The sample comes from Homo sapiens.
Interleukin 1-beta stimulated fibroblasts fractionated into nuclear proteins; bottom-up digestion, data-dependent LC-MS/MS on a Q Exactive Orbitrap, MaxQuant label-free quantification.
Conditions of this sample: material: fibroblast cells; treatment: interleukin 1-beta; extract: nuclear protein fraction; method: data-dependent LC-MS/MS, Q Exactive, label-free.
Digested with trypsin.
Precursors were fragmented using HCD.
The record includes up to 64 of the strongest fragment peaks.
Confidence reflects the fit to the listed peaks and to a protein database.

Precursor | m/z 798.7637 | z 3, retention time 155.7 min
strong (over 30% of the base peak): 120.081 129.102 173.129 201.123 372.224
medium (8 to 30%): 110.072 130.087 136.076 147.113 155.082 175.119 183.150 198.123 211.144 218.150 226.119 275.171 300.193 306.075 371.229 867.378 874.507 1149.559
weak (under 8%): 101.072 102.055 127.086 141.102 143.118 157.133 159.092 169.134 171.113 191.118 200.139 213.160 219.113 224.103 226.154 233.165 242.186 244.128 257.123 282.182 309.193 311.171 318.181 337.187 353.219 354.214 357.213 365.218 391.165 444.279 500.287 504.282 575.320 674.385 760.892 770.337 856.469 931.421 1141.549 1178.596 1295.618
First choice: SIVAFLKDPKGPPLWEEDPGAK, probability 99%
Mods: none; Molecular formula: C112H172N26O32; Mass error: +2.6 ppm; Protein's organism: Homo sapiens; Measured neutral mass: 2393.269 Da; Order not shown by the fragments: S1-I2, F5-D8, P9-K10, G11-P12, P13-L14, W15-E17
Peak annotations: 147.113 y1; 218.150 y2; 275.171 y3; 372.224 y4; 244.128 y5²⁺; 931.421 y8; 1141.549 y10; 1295.618 y12; 760.892 y14²⁺; 201.123 b2; 300.193 b3; 371.229 b4; 874.507 b8; 129.102 y1-H2O; 130.087 y1-NH3; 200.139 y2-H2O; 354.214 y4-H2O; 282.182 b3-H2O; 353.219 b4-H2O; 500.287 b5-H2O; 173.129 a2; 127.086 internal GP-CO; 143.118 internal VA-CO; 155.082 internal GP; 171.113 internal VA; 183.150 internal PL-CO; 191.118 internal AF-CO; 211.144 internal PL; 213.160 internal IV; 219.113 internal AF; 226.119 internal PGA; 226.154 internal PK; 242.186 internal LK; 318.181 internal VAF; 357.213 internal LKD; 365.218 internal GPPL; 504.282 internal FLKD; 770.337 internal PLWEED; 102.055 Imm-E; 120.081 Imm-F; 159.092 Imm-W